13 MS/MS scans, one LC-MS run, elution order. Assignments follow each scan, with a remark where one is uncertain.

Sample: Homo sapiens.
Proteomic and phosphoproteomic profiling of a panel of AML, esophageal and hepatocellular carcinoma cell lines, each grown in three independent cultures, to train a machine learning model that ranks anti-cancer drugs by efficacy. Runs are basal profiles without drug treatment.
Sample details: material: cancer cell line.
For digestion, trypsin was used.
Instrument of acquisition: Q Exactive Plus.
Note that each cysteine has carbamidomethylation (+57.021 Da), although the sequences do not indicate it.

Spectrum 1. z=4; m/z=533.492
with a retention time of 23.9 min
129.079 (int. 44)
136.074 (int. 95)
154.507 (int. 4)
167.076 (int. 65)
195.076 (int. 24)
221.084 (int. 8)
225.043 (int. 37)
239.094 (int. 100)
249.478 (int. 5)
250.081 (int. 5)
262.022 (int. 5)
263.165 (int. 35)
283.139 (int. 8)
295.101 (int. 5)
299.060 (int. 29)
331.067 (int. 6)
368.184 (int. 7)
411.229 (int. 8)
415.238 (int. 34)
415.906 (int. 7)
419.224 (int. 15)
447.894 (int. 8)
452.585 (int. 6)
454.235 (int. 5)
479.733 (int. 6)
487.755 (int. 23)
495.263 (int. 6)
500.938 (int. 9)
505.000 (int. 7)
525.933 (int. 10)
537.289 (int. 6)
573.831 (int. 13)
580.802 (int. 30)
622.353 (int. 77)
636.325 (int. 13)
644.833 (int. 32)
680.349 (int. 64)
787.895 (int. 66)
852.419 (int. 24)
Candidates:
* Y[+79.9663]SPESQAQSVHHQRPGSR - 0.85
* YS[+79.9663]PESQAQSVHHQRPGSR - 0.10
Monoisotopic mass: 2129.9392 Da | Share of listed intensity explained: 39% | Protein match: Nuclear receptor corepressor 1 (NCOR1, O75376) | Protein positions: 2101-2118 | Precursor neutral mass: 2129.939 Da
Peak annotations for the first candidate: 419.224 is y7²⁺, 487.755 is y8²⁺ +H, 537.289 is y9²⁺ +V, 580.802 is y10²⁺ +S, 644.833 is y11²⁺ +Q, 680.349 is y12²⁺ +A, 787.895 is y14²⁺ +SQ, 852.419 is y15²⁺ +E, 331.067 is b2 +Y[+79.9663]S, 636.325 is y11-NH3²⁺, 136.074 is imm(Y)

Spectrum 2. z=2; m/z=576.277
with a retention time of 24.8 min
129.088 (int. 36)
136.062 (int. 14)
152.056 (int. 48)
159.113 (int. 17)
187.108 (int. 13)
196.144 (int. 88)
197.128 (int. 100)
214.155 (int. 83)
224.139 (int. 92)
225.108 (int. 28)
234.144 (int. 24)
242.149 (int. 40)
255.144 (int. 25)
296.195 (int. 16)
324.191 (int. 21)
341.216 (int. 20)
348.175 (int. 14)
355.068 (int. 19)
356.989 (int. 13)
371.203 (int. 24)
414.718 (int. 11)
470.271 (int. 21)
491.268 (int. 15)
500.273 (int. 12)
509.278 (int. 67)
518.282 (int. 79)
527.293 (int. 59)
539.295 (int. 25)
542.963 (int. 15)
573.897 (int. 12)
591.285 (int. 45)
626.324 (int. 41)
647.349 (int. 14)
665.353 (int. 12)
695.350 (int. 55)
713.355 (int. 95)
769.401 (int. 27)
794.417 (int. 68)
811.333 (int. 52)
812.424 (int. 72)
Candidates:
* QLVSSS[+79.9663]VHSK - 0.85
* QLVSS[+79.9663]SVHSK - 0.10
Monoisotopic mass: 1150.5384 Da | Share of listed intensity explained: 42% | Protein match: Cdc42 effector protein 4 (CDC42EP4, Q9H3Q1) | Protein positions: 6-15 | Precursor neutral mass: 1150.539 Da
Peak annotations for the first candidate: 234.144 is y2 +SK, 371.203 is y3 +H, 470.271 is y4 +V, 811.333 is y7 +SSS[+79.9663], 242.149 is b2 +QL, 341.216 is b3 +V, 539.295 is y5-H3PO4, 626.324 is y6-H3PO4, 713.355 is y7-H3PO4, 812.424 is y8-H3PO4, 224.139 is b2-H2O, 324.191 is b3-NH3, 214.155 is a2, 159.113 is internal-VS-CO, 187.108 is internal-VS

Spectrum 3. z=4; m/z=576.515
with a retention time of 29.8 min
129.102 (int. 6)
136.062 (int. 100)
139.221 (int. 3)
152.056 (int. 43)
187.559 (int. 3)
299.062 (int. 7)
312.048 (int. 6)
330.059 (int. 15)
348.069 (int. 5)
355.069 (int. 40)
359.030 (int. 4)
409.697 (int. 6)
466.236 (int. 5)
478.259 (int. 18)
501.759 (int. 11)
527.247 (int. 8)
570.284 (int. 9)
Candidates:
* HSASNLHALAHPAPS[+79.9663]PGSCSPK - 0.30
* HSASNLHALAHPAPSPGSCS[+79.9663]PK - 0.25
* HSASNLHALAHPAPSPGS[+79.9663]CSPK - 0.05
Precursor neutral mass: 2302.031 Da
Peak annotations for the first candidate: 409.697 is b8²⁺, 466.236 is b9²⁺ +L, 501.759 is b10²⁺ +A, 570.284 is b11²⁺ +H, 129.102 is y1-H2O

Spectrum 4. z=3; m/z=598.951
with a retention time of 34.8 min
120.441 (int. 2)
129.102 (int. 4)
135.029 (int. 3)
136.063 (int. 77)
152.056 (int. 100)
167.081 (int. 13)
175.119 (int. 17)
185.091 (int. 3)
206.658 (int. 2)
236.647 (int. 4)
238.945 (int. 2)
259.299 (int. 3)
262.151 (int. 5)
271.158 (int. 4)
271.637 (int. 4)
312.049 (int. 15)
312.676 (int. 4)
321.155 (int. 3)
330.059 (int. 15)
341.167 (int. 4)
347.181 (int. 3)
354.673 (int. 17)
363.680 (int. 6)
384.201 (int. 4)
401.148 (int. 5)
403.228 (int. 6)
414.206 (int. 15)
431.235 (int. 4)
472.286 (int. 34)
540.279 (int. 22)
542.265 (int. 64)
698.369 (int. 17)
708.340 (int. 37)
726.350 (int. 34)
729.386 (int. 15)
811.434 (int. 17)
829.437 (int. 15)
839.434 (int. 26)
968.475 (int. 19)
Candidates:
* RQEQPSIESTS[+79.9663]PISR - 0.85
* RQEQPSIES[+79.9663]TSPISR - 0.05
* RQEQPSIEST[+79.9663]SPISR - 0.05
Monoisotopic mass: 1793.8309 Da | Share of listed intensity explained: 52% | Protein match: Sickle tail protein homolog (KIAA1217, Q5T5P2) | Protein positions: 1640-1654 | Precursor neutral mass: 1793.831 Da
Peak annotations for the first candidate: 175.119 is y1 +R, 262.151 is y2 +S, 472.286 is y4 +PI, 236.647 is y4²⁺, 414.206 is b3 +RQE, 542.265 is b4 +Q, 271.637 is b4²⁺, 726.350 is b6 +PS, 363.680 is b6²⁺, 839.434 is b7 +I, 968.475 is b8 +E, 271.158 is y5-H3PO4²⁺, 729.386 is y7-H3PO4, 708.340 is b6-H2O, 354.673 is b6-H2O²⁺, 811.434 is a7, 167.081 is internal-PS-H2O, 185.091 is internal-PS

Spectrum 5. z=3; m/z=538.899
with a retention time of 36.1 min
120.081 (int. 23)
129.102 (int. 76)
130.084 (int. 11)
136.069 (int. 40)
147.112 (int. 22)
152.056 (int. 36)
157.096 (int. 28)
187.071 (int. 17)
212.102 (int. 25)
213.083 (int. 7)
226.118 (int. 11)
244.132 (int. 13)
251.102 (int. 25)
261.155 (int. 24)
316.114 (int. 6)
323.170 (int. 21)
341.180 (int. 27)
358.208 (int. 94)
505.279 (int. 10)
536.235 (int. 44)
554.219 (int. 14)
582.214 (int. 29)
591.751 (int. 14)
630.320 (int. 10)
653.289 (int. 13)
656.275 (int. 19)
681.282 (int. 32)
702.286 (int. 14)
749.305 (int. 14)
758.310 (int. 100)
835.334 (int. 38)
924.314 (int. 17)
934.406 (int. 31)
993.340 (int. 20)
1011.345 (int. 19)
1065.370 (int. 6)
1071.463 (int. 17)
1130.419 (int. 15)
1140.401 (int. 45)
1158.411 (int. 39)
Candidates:
* VGEEEHVY[+79.9663]SFPNK - 0.98
Monoisotopic mass: 1613.6763 Da | Share of listed intensity explained: 65% | Protein match: Paxillin (PXN, P49023) | Protein positions: 111-123 | Precursor neutral mass: 1613.675 Da
Peak annotations: 147.112 is y1 +K, 261.155 is y2 +N, 358.208 is y3 +P, 505.279 is y4 +F, 835.334 is y6 +Y[+79.9663]S, 934.406 is y7 +V, 1071.463 is y8 +H, 536.235 is y8²⁺, 758.310 is y12²⁺, 157.096 is b2 +VG, 681.282 is b6, 130.084 is y1-NH3, 244.132 is y2-NH3, 341.180 is y3-NH3, 591.751 is y9-H2O²⁺, 656.275 is y10-H2O²⁺, 749.305 is y12-H2O²⁺, 129.102 is a2, 653.289 is a6, 187.071 is internal-GE, 212.102 is internal-PN, 316.114 is internal-GEE, 120.081 is imm(F)

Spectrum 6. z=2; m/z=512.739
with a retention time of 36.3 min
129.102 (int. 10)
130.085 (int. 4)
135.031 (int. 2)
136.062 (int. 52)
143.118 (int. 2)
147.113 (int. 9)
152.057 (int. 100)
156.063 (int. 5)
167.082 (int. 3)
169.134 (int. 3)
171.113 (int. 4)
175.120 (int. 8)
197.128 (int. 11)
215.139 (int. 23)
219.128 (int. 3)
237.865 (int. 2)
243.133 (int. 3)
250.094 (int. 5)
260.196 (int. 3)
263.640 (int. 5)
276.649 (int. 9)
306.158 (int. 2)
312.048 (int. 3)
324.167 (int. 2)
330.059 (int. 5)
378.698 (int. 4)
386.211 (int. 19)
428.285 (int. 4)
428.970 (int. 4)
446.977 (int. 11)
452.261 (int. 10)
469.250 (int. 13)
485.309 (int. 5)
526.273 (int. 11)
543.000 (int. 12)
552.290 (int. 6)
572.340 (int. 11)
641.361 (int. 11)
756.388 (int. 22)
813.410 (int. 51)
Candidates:
* LGDS[+79.9663]SGPALK - 0.98
Monoisotopic mass: 1023.4638 Da | Share of listed intensity explained: 30% | Protein match: Septin-9 (SEPTIN9, Q9UHD8) | Protein positions: 19-28 | Precursor neutral mass: 1023.463 Da
Peak annotations: 147.113 is y1 +K, 260.196 is y2 +L, 428.285 is y4 +PA, 485.309 is y5 +G, 572.340 is y6 +S, 171.113 is b2 +LG, 129.102 is y1-H2O, 130.085 is y1-NH3, 641.361 is y7-H3PO4, 756.388 is y8-H3PO4, 378.698 is y8-H3PO4²⁺, 813.410 is y9-H3PO4, 143.118 is a2

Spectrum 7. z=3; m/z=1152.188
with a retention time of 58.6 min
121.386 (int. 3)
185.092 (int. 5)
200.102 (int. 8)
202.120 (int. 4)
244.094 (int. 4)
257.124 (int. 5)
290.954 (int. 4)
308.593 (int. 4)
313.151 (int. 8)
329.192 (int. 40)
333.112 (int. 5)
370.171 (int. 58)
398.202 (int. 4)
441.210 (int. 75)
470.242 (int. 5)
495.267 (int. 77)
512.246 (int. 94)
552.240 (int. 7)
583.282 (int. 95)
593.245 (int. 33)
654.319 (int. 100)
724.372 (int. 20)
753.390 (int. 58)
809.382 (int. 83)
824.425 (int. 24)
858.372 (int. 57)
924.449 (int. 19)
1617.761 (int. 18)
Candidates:
* [+42.0106]-AAQGAAAAVAAGTSGVAGEGEPGPGENAAAEGTAPS[+79.9663]PGR - 0.90
Monoisotopic mass: 3453.5434 Da | Share of listed intensity explained: 97% | Protein match: Histone acetyltransferase KAT8 (KAT8, Q9H7Z6) | Protein positions: 2-40 | Precursor neutral mass: 3453.542 Da
Peak annotations: 329.192 is y3 +PGR, 593.245 is y5 +PS[+79.9663], 858.372 is y18²⁺, 185.092 is b2 +[+42.0106]-AA, 313.151 is b3 +Q, 370.171 is b4 +G, 441.210 is b5 +A, 512.246 is b6 +A, 583.282 is b7 +A, 654.319 is b8 +A, 753.390 is b9 +V, 824.425 is b10 +A, 495.267 is y5-H3PO4, 724.372 is y8-H3PO4, 924.449 is y10-H3PO4, 1617.761 is y18-H3PO4, 809.382 is y18-H3PO4²⁺, 200.102 is internal-AQ, 244.094 is internal-EN, 257.124 is internal-AQG, 552.240 is internal-PGPGEN

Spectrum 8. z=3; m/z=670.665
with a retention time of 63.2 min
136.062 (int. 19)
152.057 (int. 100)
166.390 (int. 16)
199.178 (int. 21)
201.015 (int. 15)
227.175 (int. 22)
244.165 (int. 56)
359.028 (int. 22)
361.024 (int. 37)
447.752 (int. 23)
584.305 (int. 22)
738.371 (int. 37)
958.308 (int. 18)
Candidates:
* ILESITVSSLMAT[+79.9663]PQDPK - 0.55
Precursor neutral mass: 2008.973 Da
Peak annotations: 244.165 is y2 +PK, 584.305 is y5 +PQD, 227.175 is b2 +IL, 738.371 is y7-H3PO4, 199.178 is a2

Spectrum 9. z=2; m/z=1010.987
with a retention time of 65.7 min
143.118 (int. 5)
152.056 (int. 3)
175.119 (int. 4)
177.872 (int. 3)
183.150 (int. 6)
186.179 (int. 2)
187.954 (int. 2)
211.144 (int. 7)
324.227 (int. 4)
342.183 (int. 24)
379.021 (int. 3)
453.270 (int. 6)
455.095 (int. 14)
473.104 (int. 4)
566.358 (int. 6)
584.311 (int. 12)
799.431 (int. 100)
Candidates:
* MPLLELGGETT[+79.9663]PPLSTER - 0.50
* MPLLELGGET[+79.9663]TPPLSTER - 0.10
Precursor neutral mass: 2019.959 Da
Peak annotations for the first candidate: 175.119 is y1 +R, 799.431 is y7, 342.183 is b3 +MPL, 584.311 is b5 +LE, 183.150 is internal-PL-CO, 211.144 is internal-PL, 324.227 is internal-PLL, 453.270 is internal-PLLE, 566.358 is internal-PLLEL

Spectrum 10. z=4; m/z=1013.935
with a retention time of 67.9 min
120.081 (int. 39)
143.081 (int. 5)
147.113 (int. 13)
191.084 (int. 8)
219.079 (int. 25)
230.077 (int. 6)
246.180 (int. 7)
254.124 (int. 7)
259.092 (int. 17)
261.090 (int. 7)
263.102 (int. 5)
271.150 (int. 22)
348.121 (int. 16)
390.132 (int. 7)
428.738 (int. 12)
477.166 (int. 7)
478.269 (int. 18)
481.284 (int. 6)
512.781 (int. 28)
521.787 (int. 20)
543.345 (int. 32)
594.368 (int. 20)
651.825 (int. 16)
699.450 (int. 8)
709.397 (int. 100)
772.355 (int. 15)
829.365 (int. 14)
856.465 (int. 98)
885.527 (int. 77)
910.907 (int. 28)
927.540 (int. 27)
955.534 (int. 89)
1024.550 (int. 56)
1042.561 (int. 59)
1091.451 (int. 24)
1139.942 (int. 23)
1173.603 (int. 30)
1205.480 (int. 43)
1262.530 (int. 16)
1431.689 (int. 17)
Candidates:
* NRPLLDFVSMEELNDMDDYDS[+79.9663]EDDNDWRPTVVK - 0.99
Monoisotopic mass: 4051.7129 Da | Share of listed intensity explained: 92% | Protein match: PHD finger protein 14 (PHF14, O94880) | Protein positions: 188-220 | Precursor neutral mass: 4051.711 Da
Peak annotations: 147.113 is y1 +K, 246.180 is y2 +V, 543.345 is y5 +PTV, 699.450 is y6 +R, 885.527 is y7 +W, 271.150 is b2 +NR, 481.284 is b4 +PL, 594.368 is b5 +L, 709.397 is b6 +D, 856.465 is b7 +F, 428.738 is b7²⁺, 955.534 is b8 +V, 478.269 is b8²⁺, 1042.561 is b9 +S, 521.787 is b9²⁺, 1173.603 is b10 +M, 651.825 is b11²⁺ +E, 1431.689 is b12 +E, 829.365 is y14-H3PO4²⁺, 910.907 is y15-H3PO4²⁺, 1091.451 is y18-H3PO4²⁺, 1262.530 is y21-H3PO4²⁺, 254.124 is b2-NH3, 1024.550 is b9-H2O, 512.781 is b9-H2O²⁺, 927.540 is a8, 191.084 is internal-SM-CO, 219.079 is internal-SM, 230.077 is internal-ND, 259.092 is internal-EE, 261.090 is internal-ME, 263.102 is internal-DF, 348.121 is internal-SME, 390.132 is internal-MEE, 477.166 is internal-SMEE, 120.081 is imm(F)

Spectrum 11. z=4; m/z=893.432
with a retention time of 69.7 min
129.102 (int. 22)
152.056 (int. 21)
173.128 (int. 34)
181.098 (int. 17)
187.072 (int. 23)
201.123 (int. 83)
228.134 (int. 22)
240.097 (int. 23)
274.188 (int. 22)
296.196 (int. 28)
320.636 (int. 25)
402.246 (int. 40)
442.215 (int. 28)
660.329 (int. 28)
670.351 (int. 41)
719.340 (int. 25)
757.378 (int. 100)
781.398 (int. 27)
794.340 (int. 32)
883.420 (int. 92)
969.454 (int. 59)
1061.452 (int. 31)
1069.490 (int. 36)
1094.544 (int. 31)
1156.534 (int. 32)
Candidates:
* LSLSPALQDALHTFPQLQVEQSGEGS[+79.9663]PEEGAVR - 0.90
Monoisotopic mass: 3569.7039 Da | Share of listed intensity explained: 62% | Protein match: Proline-rich protein 12 (PRR12, Q9ULL5) | Protein positions: 1900-1932 | Precursor neutral mass: 3569.699 Da
Peak annotations: 274.188 is y2 +VR, 402.246 is y4 +GA, 660.329 is y6 +EE, 757.378 is y7 +P, 201.123 is b2 +LS, 883.420 is y9-H3PO4, 442.215 is y9-H3PO4²⁺, 1069.490 is y11-H3PO4, 1156.534 is y12-H3PO4, 296.196 is b3-H2O, 173.128 is a2, 187.072 is internal-DA, 228.134 is internal-QV

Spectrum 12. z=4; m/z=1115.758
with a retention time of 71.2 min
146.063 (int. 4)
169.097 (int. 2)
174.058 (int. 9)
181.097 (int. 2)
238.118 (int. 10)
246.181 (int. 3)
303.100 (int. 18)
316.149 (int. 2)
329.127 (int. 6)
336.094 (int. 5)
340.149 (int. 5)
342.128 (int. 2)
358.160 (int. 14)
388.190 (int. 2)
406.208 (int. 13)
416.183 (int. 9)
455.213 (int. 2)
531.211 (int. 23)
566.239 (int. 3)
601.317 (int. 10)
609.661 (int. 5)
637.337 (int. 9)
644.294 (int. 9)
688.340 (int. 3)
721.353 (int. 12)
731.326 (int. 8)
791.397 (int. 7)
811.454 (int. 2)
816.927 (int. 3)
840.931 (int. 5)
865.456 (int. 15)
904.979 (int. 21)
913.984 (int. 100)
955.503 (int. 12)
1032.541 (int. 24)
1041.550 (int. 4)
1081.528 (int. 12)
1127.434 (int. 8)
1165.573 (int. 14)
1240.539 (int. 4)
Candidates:
* [+42.0106]-MELDLSPPHLSSS[+79.9663]PEDLCPAPGT[+79.9663]PPGTPRPPDTPLPEEVK - 0.55
* [+42.0106]-MELDLSPPHLSS[+79.9663]SPEDLCPAPGT[+79.9663]PPGTPRPPDTPLPEEVK - 0.15
* [+42.0106]-MELDLSPPHLS[+79.9663]SSPEDLCPAPGT[+79.9663]PPGTPRPPDTPLPEEVK - 0.15
Protein match: Growth factor receptor-bound protein 7 (GRB7, Q14451) | Protein positions: 1-40 | Precursor neutral mass: 4459.003 Da
Peak annotations for the first candidate: 246.181 is y2 +VK, 601.317 is y5 +PEE, 811.454 is y7 +PL, 816.927 is y15²⁺, 865.456 is y16²⁺ +P, 913.984 is y17²⁺ +P, 609.661 is y17³⁺, 1081.528 is y20²⁺ +PGT[+79.9663], 721.353 is y20³⁺, 1165.573 is y22²⁺ +PA, 174.058 is b1 +[+42.0106]-M, 303.100 is b2 +E, 416.183 is b3 +L, 531.211 is b4 +D, 644.294 is b5 +L, 731.326 is b6 +S, 904.979 is y17-H2O²⁺, 955.503 is y18-H3PO4²⁺, 1032.541 is y20-H3PO4²⁺, 146.063 is a1, 388.190 is a3, 169.097 is internal-PA, 316.149 is internal-DLS, 329.127 is internal-CPA, 336.094 is internal-PGT[+79.9663], 340.149 is internal-ELD-H2O, 342.128 is internal-PED, 358.160 is internal-ELD, 455.213 is internal-PEDL

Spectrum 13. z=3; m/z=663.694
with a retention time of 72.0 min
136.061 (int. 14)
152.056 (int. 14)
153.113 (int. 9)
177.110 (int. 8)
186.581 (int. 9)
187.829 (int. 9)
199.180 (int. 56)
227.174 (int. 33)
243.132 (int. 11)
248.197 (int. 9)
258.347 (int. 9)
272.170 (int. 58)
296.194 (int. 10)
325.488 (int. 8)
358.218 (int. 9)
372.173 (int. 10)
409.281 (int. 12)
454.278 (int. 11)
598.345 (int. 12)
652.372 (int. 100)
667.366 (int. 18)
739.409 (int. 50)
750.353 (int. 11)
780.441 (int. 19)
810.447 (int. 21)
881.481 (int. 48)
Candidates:
* IIIEELSLVAASPTLS[+79.9663]PR - 0.90
Monoisotopic mass: 1988.0595 Da | Share of listed intensity explained: 75% | Protein match: Serine/threonine-protein kinase N2 (PKN2, Q16513) | Protein positions: 291-308 | Precursor neutral mass: 1988.060 Da
Peak annotations: 272.170 is y2 +PR, 750.353 is y6, 227.174 is b2 +II, 598.345 is b5 +IEE, 454.278 is y4-H3PO4, 652.372 is y6-H3PO4, 739.409 is y7-H3PO4, 810.447 is y8-H3PO4, 881.481 is y9-H3PO4, 780.441 is b7-H2O, 199.180 is a2, 243.132 is internal-IE